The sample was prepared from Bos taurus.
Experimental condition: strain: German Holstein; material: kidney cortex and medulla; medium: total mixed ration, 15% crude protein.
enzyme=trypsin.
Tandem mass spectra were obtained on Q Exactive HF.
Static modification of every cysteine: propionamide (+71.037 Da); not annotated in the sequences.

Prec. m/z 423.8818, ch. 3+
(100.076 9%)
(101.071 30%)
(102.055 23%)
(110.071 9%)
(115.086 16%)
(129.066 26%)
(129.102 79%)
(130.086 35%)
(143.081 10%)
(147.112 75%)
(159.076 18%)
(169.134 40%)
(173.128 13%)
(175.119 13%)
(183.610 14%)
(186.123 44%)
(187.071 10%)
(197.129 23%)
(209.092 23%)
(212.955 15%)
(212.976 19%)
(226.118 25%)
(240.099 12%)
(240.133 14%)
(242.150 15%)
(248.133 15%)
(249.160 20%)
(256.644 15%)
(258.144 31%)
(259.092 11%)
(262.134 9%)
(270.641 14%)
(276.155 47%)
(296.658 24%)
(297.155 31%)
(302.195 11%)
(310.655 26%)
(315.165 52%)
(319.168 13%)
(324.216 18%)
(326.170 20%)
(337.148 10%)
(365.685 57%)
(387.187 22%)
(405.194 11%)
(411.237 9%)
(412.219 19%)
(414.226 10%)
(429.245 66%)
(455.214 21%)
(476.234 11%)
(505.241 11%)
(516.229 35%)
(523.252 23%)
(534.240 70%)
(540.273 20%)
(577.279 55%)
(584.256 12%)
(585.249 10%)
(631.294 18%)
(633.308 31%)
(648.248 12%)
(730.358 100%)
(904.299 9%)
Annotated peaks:
imm(Q): 101.07
imm(E): 102.06
y1-H2O: 129.10
y1-NH3: 130.09
y1: 147.11
internal PV-CO: 169.13
b2: 186.12
internal PV: 197.13
internal PQ: 226.12
y2-H2O: 258.14
internal EE: 259.09
b5++: 270.64
y2: 276.16
b3-H2O: 297.16
b6-NH3++: 310.66
b3: 315.17
b6++: 319.17
internal PVE: 326.17
y6++: 365.69
y3-H2O: 387.19
y3: 405.19
b4: 412.22
internal PVEE: 455.21
y4-H2O: 516.23
b5-NH3: 523.25
y4: 534.24
b5: 540.27
internal PVEEE: 584.26
y5: 633.31
y6: 730.36
Best match: GKEPQPVEEEK
Probability: 99%
Modifications: none; Chemical formula: C54H88N14O21; Theoretical neutral mass: 1268.6248 Da; Bonds covered: 9 of 10; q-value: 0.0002; Species: Bos taurus; Measured neutral mass: 1268.624 Da; Order not fixed by the main ion series: G1-K2